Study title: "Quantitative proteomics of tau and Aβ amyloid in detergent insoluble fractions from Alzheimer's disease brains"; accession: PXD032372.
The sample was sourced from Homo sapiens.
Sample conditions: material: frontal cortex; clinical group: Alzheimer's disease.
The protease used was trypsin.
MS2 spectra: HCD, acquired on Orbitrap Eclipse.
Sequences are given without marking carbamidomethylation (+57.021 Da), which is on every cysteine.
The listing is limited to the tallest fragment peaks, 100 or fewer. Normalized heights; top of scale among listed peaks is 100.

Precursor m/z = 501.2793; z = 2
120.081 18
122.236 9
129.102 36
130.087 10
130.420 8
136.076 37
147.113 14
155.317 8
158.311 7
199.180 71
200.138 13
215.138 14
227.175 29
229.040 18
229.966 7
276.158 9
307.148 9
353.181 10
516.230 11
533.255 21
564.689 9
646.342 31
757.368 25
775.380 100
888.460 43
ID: LLELQEEK [very strong]
Molecular formula: C44H76N10O16; Monoisotopic mass: 1000.5441 Da; Precursor mass error: -0.0 ppm; Matched intensity: 71%; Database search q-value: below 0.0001; From protein: Junctophilin-3 (JPH3, Q8WXH2); Protein positions: 600-607; Organism: Homo sapiens
Matched peaks: y1 147.11, y2 276.16, y4 533.26, y5 646.34, y6 775.38, y7 888.46, b2 227.18, y1-H2O 129.10, y1-NH3 130.09, y4-NH3 516.23, y6-H2O 757.37, a2 199.18